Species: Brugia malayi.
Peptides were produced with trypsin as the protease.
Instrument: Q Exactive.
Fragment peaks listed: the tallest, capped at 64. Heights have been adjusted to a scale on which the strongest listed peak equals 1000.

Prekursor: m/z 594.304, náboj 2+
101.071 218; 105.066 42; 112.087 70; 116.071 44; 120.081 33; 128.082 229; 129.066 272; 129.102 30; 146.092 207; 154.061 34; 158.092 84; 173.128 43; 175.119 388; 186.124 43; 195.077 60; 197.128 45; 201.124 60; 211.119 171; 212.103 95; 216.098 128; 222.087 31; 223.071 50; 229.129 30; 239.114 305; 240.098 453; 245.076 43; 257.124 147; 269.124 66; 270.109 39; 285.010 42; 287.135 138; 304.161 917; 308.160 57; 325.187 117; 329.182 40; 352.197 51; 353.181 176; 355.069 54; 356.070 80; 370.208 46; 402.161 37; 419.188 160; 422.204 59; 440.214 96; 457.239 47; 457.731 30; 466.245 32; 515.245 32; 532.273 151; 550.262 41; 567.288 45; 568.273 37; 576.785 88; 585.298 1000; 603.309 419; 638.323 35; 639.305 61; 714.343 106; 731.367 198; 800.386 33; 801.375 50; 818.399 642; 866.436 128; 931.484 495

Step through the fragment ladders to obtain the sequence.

Precursor m/z 594.304, charge 2+, neutral mass 1186.593 Da.

With water plus a proton (19.018) as the starting point, the y ladder from the C-terminus reads:
y1 175.119: +156.101 = R
y2 304.161: +129.042 = E
y3 419.188: +115.027 = D
y4 532.273: +113.085 = L/I
y5 603.309: +71.036 = A
y6 731.367: +128.058 = Q
y7 818.399: +87.032 = S
y8 931.484: +113.085 = L/I
Last y -> MH+ (whole peptide): 256.12 = a mass that would fit Q + Q

In the b series, reading runs from the N-terminus and begins at a proton (1.007):
b2 257.124: +256.117 = a mass that would fit Q + Q
b3 370.208: +113.084 = L/I
b4 457.239: +87.031 = S
b5 585.298: +128.059 = Q

These steps get as far as [256.117 Da]LSQALDER, leaving the gaps open. Each L may be isoleucine.

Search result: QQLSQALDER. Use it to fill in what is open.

256.117 Da is QQ, whose residues add up to 256.117.
The whole peptide comes to 1186.594 Da, against 1186.593 measured.

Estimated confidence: high
Peak identities: [(585.298, "b5"), (304.161, "y2"), (818.399, "y7"), (931.484, "y8"), (240.098, "b2-NH3"), (603.309, "y5"), (175.119, "y1"), (239.114, "b2-H2O"), (101.071, "a1"), (731.367, "y6"), (353.181, "b3-NH3"), (419.188, "y3"), (532.273, "y4"), (257.124, "b2"), (287.135, "y2-NH3"), (216.098, "int(SQ)"), (866.436, "b8-H2O"), (714.343, "y6-NH3"), (440.214, "b4-NH3"), (158.092, "y1-NH3"), (112.087, "imm(R-NH3)"), (639.305, "b6-NH3"), (201.124, "int(LS)"), (352.197, "b3-H2O"), (801.375, "y7-NH3"), (457.239, "b4"), (370.208, "b3"), (567.288, "b5-H2O"), (173.128, "int(LS-CO)"), (245.076, "int(DE)"), (329.182, "int(QLS)"), (568.273, "b5-NH3"), (402.161, "y3-NH3"), (638.323, "b6-H2O"), (800.386, "y7-H2O"), (466.245, "y8++"), (515.245, "y4-NH3"), (229.129, "a2"), (457.731, "y8-NH3++")]